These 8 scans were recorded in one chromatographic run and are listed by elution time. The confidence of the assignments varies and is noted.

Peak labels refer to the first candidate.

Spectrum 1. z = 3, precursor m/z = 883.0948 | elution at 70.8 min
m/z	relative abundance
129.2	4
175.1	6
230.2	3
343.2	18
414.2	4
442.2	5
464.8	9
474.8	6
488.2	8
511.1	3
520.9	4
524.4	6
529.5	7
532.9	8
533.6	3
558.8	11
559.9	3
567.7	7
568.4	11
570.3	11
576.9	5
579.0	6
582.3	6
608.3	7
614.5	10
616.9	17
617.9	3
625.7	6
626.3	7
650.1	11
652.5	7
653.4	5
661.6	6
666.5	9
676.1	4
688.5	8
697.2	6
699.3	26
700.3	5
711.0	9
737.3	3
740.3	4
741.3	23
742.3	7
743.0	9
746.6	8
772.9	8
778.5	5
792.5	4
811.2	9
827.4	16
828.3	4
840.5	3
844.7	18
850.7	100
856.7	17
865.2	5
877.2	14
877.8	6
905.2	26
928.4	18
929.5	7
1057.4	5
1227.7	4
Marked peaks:
- 175.1: y1 +R
- 343.2: y3 +PA
- 442.2: y4 +V
- 570.3: y5 +Q
- 699.3: y6 +E
- 827.4: y7 +K
- 414.2: y7 2+
- 928.4: y8 +T
- 464.8: y8 2+
- 1057.4: y9 +E
- 579.0: y10 2+ +V
- 1227.7: y11 +A
- 614.5: y11 2+
- 650.1: y12 2+ +A
- 743.0: y14 2+ +SV
- 856.7: y16 2+ +QV
- 905.2: y17 2+ +P
- 688.5: y19 3+ +SS(ph)
- 488.2: b4
- 532.9: b9 2+
- 582.3: b10 2+ +V
- 625.7: b11 2+ +S
- 711.0: b13 2+ +VA
- 741.3: b7-H3PO4
- 576.9: b11-H3PO4 2+
- 626.3: b12-H3PO4 2+
- 666.5: b12-H2O 2+
- 697.2: b14-H3PO4 2+
- 737.3: b14-H2O 2+
- 850.7: parent-H3PO4 3+
- 877.2: parent-H2O 3+
- 700.3: y6 isotope
- 742.3: b7-H3PO4 isotope
- 828.3: y7 isotope
- 929.5: y8 isotope
Proposed sequence: SEDRPSS(ph)PQVSVAAVETKEQVPAR 0.75; alternatively SEDRPS(ph)SPQVSVAAVETKEQVPAR 0.15; alternatively S(ph)EDRPSSPQVSVAAVETKEQVPAR 0.05
Positional isomers that this scan does not fully resolve.

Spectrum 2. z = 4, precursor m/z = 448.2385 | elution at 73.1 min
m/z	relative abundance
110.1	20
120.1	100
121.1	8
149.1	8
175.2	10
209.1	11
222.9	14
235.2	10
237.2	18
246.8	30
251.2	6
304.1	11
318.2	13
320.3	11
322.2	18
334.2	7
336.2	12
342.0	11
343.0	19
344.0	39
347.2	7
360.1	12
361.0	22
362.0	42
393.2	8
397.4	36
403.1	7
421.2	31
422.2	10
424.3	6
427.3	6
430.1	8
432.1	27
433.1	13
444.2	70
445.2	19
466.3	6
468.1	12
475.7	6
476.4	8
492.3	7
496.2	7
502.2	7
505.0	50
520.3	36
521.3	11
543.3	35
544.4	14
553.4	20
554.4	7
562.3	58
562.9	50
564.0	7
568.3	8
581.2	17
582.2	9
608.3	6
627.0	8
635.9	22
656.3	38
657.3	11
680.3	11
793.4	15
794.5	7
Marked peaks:
- 175.2: y1 +R
- 347.2: y3 +TA
- 444.2: y4 +P
- 543.3: y5 +V
- 656.3: y6 +L
- 793.4: y7 +H
- 397.4: y7 2+
- 476.4: y9 2+ +SA
- 505.0: y10 2+ +G
- 562.3: y11 2+ +N(deam)
- 635.9: y12 2+ +F
- 322.2: b3 +SPH
- 421.2: b4 +V
- 520.3: b5 +V
- 334.2: b6 2+ +F
- 427.3: y4-NH3
- 553.4: y11-H2O 2+
- 304.1: b3-H2O
- 403.1: b4-H2O
- 502.2: b5-H2O
- 393.2: a4
- 492.3: a5
- 110.1: immonium H
- 120.1: immonium F
- 422.2: b4 isotope
- 445.2: y4 isotope
- 521.3: b5 isotope
- 544.4: y5 isotope
- 657.3: y6 isotope
Proposed sequence: SPHVVFN(deam)GSAHLVPTAR 0.90
Error: -1.2 ppm
Order not shown by the fragments: S1-H3, S9-A10, T15-A16

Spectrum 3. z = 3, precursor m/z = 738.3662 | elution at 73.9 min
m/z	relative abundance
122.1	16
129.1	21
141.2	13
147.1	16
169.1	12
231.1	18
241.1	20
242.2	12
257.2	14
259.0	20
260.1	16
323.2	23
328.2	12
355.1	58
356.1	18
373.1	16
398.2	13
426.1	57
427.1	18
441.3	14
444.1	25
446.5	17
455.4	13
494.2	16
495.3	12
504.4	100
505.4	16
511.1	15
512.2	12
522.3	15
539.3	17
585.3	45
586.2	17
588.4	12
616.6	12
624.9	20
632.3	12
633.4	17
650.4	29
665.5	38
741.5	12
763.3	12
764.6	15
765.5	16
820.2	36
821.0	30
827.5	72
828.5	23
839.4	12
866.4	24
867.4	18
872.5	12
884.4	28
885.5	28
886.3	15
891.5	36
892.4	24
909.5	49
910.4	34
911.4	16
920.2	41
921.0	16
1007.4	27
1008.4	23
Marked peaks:
- 147.1: y1 +K
- 585.3: y5
- 839.4: y7 +SS(ph)
- 910.4: y8 +A
- 1007.4: y9 +P
- 504.4: y9 2+
- 588.4: y11 2+ +PA
- 665.5: y13 2+ +PG
- 885.5: y17 2+
- 259.0: b2 +EE
- 373.1: b3 +N
- 444.1: b4 +A
- 884.4: b8
- 129.1: y1-H2O
- 909.5: y9-H3PO4
- 241.1: b2-H2O
- 355.1: b3-H2O
- 426.1: b4-H2O
- 866.4: b8-H2O
- 231.1: a2
- 539.3: b5-H2O or y11-H3PO4 2+
- 616.6: y13-H3PO4 2+ or y12 2+
- 586.2: y5 isotope
- 911.4: y8 isotope
Proposed sequence: EENAIQKAPGPAPASS(ph)PEVLK 0.80; alternatively EENAIQKAPGPAPAS(ph)SPEVLK 0.15
Positional isomers that this scan does not fully resolve.

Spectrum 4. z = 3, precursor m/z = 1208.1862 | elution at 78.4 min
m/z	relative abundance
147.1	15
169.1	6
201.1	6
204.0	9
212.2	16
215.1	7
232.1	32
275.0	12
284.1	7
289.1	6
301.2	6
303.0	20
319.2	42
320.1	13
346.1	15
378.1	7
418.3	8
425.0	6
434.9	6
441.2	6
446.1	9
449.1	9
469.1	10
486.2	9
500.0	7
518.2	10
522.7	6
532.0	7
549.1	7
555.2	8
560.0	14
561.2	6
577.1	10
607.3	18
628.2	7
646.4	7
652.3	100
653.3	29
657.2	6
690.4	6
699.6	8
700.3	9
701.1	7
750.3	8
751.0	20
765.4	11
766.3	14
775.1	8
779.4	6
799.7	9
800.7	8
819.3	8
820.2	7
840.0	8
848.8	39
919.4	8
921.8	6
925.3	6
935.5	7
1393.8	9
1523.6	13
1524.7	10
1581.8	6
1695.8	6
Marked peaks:
- 319.2: y3 +SGR
- 418.3: y4 +V
- 555.2: y5 +H
- 652.3: y6 +P
- 765.4: y7 +L
- 607.3: y10 2+ +C(cam)QC(cam)
- 750.3: y13 2+ +TGQ
- 799.7: y14 2+ +V
- 1695.8: y15 +P
- 848.8: y15 2+
- 1393.8: y25 2+
- 1523.6: y27 2+ +PY
- 303.0: b3 +AC(cam)A
- 577.1: b5 +C(cam)N
- 215.1: y2-NH3
- 301.2: y3-H2O
- 1581.8: y14-NH3
- 446.1: b4-NH3
- 560.0: b5-NH3
- 657.2: b6-NH3
- 819.3: b7-H2O
- 204.0: a2
- 275.0: a3
- 549.1: a5
- 232.1: y2 or b2
- 561.2: b5-NH3 isotope
- 653.3: y6 isotope
Proposed sequence: AC(cam)AC(cam)NPYGTVQQQSSC(cam)N(deam)PVTGQC(cam)QC(cam)LPHVSGR 0.40; alternatively AC(cam)AC(cam)NPYGTVQQQSSC(cam)NPVTGQC(cam)QC(cam)LPHVSGR at M+1 0.20; alternatively AC(cam)AC(cam)NPYGTVQQ(deam)QSSC(cam)NPVTGQC(cam)QC(cam)LPHVSGR 0.05; alternatively AC(cam)AC(cam)NPYGTVQ(deam)QQSSC(cam)NPVTGQC(cam)QC(cam)LPHVSGR 0.05

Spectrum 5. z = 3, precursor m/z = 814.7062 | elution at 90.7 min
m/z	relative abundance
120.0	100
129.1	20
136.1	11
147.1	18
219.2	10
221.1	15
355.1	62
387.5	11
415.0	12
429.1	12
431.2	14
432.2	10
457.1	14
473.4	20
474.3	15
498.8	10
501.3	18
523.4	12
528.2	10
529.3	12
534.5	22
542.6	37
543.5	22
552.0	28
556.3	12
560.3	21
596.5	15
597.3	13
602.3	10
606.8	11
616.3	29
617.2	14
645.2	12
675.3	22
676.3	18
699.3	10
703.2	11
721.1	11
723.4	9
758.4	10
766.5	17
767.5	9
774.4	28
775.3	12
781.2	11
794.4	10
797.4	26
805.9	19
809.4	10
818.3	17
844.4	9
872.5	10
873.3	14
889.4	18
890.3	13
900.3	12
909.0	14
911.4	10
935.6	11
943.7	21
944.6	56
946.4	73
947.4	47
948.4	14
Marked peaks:
- 147.1: y1 +K
- 431.2: y4 +GAR
- 560.3: y5 +E
- 675.3: y6 +D
- 774.4: y7 +V
- 889.4: y8 +D
- 946.4: y9 +G
- 523.4: y10 2+ +V
- 721.1: y13 2+ +TFF
- 645.2: b6
- 758.4: b7 +L
- 501.3: b9 2+ +NE
- 552.0: b10 2+ +T
- 129.1: y1-H2O
- 872.5: b8 or y8-NH3
- 120.0: immonium F
- 136.1: immonium Y
- 775.3: y7 isotope
- 890.3: y8 isotope
- 947.4: y9 isotope
Proposed sequence: N(deam)GYHGDLNETFFVGDVDEGARK at M+1 0.90
Order not shown by the fragments: N1-D6, N8-E9, G19-R21

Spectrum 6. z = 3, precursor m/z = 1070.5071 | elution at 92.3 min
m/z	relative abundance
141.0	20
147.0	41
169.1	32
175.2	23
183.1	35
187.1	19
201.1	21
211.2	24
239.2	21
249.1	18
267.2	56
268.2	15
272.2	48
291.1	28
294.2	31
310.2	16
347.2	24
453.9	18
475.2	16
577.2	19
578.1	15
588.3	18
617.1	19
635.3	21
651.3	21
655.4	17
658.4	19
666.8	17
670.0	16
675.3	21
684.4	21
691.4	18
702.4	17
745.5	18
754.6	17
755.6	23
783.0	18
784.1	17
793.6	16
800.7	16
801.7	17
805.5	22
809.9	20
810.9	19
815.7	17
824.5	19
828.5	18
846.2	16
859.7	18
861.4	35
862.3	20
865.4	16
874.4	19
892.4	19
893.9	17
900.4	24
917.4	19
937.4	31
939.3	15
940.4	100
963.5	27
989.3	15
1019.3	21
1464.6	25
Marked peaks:
- 147.0: y1 +K
- 291.1: y3 +GS
- 702.4: y6 +FTY
- 917.4: y9 +GSA
- 793.6: y16 2+
- 940.4: y19 2+ +PPV
- 861.4: b16 2+
- 684.4: y6-H2O
- 900.4: y9-NH3
Proposed sequence: LRPSC(cam)EAISC(cam)GVPPVPENGGVDGSAFTYGSK at M+1 0.55

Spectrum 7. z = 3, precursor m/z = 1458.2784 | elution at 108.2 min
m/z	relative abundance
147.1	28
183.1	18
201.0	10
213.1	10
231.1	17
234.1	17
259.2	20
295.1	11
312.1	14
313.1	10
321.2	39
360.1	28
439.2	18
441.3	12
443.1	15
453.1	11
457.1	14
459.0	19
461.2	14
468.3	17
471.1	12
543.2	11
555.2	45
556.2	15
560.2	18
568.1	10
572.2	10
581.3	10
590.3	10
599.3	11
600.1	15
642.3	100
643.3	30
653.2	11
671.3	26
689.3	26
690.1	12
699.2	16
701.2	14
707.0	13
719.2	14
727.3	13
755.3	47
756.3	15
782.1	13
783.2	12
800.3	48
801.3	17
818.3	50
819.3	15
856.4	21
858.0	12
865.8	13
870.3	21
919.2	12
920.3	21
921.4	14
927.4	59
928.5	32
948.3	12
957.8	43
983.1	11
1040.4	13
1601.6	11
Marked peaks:
- 461.2: b4
- 719.2: b13 2+
- 800.3: b14 2+ +Y
- 858.0: b15 2+ +D
- 590.3: y5-NH3
- 443.1: b4-H2O
Proposed sequence: GC(cam)NESFRAAIDKSYDKPMVDDDDEGMETLEEDTEESSR at M+2 0.40

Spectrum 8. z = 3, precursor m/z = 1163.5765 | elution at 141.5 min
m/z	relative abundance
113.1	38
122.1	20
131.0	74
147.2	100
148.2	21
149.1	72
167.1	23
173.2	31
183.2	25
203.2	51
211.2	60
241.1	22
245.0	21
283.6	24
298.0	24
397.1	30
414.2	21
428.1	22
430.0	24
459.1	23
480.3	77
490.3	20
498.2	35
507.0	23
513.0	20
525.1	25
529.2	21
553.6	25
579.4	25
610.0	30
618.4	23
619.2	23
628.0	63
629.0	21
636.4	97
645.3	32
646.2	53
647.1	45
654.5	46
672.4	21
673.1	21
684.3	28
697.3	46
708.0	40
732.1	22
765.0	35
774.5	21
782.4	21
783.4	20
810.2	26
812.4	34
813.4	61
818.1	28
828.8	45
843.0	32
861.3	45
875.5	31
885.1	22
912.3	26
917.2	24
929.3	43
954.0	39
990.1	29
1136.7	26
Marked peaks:
- 147.2: y1 +K
- 645.3: y5
- 774.5: y6 +E
- 875.5: y7 +T
- 818.1: y13 2+
- 917.2: y15 2+ +TP
- 430.0: b4
- 646.2: b6 +SE
- 929.3: b9 +PSV
- 828.8: b16 2+
- 241.1: b2-NH3
- 298.0: b3-NH3
- 912.3: b9-NH3
Proposed sequence: QEGDSEPSVTQIADVVTPLWTVPYTEQLEQK at M+1 0.90
Order not shown by the fragments: Q1-D4, S5-E6, P7-V9, T10-V16, T17-P18, L19-Y24, Q27-Q30

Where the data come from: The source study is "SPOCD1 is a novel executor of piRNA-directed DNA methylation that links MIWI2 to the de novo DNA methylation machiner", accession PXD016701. The material is from Mus musculus. The study asks how the piRNA-guided protein MIWI2 directs de novo DNA methylation of young transposable elements in male foetal germ cells. Anti-HA affinity purifications from foetal testes of mice carrying HA-tagged SPOCD1 were compared with the same purification from wild-type testes to find SPOCD1-associated proteins, with lysates treated with benzonase. Sample details: material: foetal testis; time: embryonic day 16.5; genotype: Spocd1 HA-tagged (Spocd1HA/+); treatment: benzonase; extract: anti-HA immunoprecipitation. The peptides result from digestion with trypsin. The instrument was Orbitrap Fusion Lumos, and the fragmentation method was HCD. Fragment masses are of low resolution, good to about 0.5 m/z.